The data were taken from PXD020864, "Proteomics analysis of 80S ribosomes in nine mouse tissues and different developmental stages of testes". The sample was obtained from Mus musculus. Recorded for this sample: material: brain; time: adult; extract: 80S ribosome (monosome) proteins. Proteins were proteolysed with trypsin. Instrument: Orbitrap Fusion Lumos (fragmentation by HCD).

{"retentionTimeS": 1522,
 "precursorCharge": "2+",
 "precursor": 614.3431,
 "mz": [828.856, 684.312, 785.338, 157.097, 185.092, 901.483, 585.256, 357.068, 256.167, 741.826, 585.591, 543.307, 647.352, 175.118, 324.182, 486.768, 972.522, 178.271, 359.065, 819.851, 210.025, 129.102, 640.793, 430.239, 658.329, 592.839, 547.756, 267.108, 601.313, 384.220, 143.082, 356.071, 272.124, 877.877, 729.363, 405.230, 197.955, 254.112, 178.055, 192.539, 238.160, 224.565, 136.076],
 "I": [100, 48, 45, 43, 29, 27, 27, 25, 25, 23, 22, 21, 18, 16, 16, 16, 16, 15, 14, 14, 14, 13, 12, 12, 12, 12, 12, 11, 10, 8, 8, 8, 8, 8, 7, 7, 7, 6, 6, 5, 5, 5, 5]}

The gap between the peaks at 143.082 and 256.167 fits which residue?
That is a gap of 113.085, so it matches leucine or isoleucine (L/I) (residue mass 113.084).

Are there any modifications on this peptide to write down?
Yes, it bears carbamylation on the N-terminus.

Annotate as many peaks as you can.
y1 +R: 175.118
y4 +PAS: 430.239
y9: 901.483
y10 +A: 972.522
y10^2+: 486.768
y11^2+ +L: 543.307
b1 +(+43.01)-V: 143.082
b2 +L: 256.167
b4 +AG: 384.220

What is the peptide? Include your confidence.
(+43.01)-VLAGSAQKPASR (highly likely, 85%); alternatively anything else (less likely, 15%)